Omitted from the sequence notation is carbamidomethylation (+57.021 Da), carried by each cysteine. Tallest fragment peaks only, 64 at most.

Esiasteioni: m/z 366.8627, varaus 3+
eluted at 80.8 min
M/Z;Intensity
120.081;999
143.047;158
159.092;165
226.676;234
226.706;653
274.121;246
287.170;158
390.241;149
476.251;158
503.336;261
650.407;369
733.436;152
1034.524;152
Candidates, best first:
1. FDWFLKSR	50%
2. FDWFIKSR	50%
These differ only by I and L, which have the same mass.
Fragment annotation for the first candidate:
| m/z | ion |
|---|---|
| 390.24 | y3 +KSR |
| 503.34 | y4 +L |
| 650.41 | y5 +F |
| 476.25 | y7++ +DW |
| 120.08 | Imm-F |
| 159.09 | Imm-W |

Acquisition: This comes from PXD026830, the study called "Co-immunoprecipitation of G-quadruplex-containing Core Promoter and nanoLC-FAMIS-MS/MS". Material from Homo sapiens was analysed. Recorded for this sample: strain: HEK293T; material: nuclear extract; extract: pull-down with biotinylated G4-containing core promoter DNA; treatment: TMPyP4; dose: 20 µM. Proteolytic enzyme: trypsin. MS2 spectra: HCD, acquired on Orbitrap Exploris 480.